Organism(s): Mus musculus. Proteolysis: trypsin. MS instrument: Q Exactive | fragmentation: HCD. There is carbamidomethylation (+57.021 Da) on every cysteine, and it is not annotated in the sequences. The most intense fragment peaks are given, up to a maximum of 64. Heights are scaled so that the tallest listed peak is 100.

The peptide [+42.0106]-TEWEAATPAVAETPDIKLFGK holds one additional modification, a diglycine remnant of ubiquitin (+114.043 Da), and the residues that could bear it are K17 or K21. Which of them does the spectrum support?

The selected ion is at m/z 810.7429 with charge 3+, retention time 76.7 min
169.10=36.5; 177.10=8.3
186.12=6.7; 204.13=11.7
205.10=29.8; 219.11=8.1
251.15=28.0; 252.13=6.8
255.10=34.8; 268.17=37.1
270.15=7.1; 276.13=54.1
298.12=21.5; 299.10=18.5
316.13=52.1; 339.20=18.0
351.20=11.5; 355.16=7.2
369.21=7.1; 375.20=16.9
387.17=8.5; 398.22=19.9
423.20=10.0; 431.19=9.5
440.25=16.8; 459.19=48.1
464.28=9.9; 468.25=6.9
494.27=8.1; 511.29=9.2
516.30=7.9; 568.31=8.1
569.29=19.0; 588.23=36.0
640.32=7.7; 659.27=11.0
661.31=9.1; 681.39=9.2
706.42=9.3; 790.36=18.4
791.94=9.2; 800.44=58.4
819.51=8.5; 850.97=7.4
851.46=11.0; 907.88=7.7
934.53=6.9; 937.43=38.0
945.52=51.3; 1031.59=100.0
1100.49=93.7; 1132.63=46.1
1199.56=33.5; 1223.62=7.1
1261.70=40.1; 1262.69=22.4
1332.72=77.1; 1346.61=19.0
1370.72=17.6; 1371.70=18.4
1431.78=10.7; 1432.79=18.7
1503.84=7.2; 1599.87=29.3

With the modification at K17, the peptide reads [+42.0106]-TEWEAATPAVAETPDIK[+114.0429]LFGK. For y2+ at 204.13, y3+ at 351.20 and y4+ at 464.28, K17 gives a match and placement on K21 gives none.

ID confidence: 99%
Peak annotations:
169.10	internal PA
177.10	internal FG-CO
186.12	y2-H2O+
204.13	y2+
205.10	internal FG
252.13	internal ATP-H2O
255.10	b2-H2O+
268.17	internal PAV
270.15	internal ATP
298.12	internal EW-H2O
316.13	internal EW
339.20	internal PAVA
351.20	y3+
369.21	internal TPAV
387.17	internal WEA
431.19	a3+
459.19	b3+
464.28	y4+
468.25	internal PAVAE
516.30	y8++
568.31	internal PDIK[+114.0429]
569.29	internal PAVAET
588.23	b4+
659.27	b5+
681.39	internal PDIK[+114.0429]L
706.42	y5+
791.94	y14-NH3++
800.44	y14++
819.51	y6+
850.97	y15++
934.53	y7+
1031.59	y8+
1132.63	y9+
1332.72	y11+
1431.78	y12+
1599.87	y14+